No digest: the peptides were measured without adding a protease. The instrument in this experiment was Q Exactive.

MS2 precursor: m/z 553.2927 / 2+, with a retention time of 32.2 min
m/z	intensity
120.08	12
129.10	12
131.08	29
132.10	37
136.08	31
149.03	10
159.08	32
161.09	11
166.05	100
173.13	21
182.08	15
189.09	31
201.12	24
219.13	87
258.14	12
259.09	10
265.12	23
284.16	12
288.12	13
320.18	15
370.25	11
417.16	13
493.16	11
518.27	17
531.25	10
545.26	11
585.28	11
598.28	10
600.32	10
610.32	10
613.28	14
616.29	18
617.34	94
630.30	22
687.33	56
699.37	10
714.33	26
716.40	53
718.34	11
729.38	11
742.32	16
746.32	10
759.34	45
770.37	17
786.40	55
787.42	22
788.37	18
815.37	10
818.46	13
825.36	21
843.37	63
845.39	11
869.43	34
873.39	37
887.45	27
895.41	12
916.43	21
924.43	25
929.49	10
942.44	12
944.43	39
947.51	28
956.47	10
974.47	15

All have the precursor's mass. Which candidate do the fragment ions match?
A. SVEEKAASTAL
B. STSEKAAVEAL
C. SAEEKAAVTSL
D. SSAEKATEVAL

C
b and y ions with a match: 2 for A, 3 for B, 14 for C and 2 for D.

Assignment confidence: near certain
Peak identities:
- 132.10: y1 +L
- 219.13: y2 +S
- 320.18: y3 +T
- 818.46: y8
- 947.51: y9 +E
- 159.08: b2 +SA
- 288.12: b3 +E
- 417.16: b4 +E
- 545.26: b5 +K
- 616.29: b6 +A
- 687.33: b7 +A
- 786.40: b8 +V
- 887.45: b9 +T
- 974.47: b10 +S
- 201.12: y2-H2O
- 929.49: y9-H2O
- 598.28: b6-H2O
- 869.43: b9-H2O
- 956.47: b10-H2O
- 131.08: a2
- 370.25: internal-KAAV
Likely also present: TPVGTEEEVM[Oxidation] [z=2] - y1 166.05, y2 265.12, b6 585.28, b7 714.33, b8 843.37, b9 942.44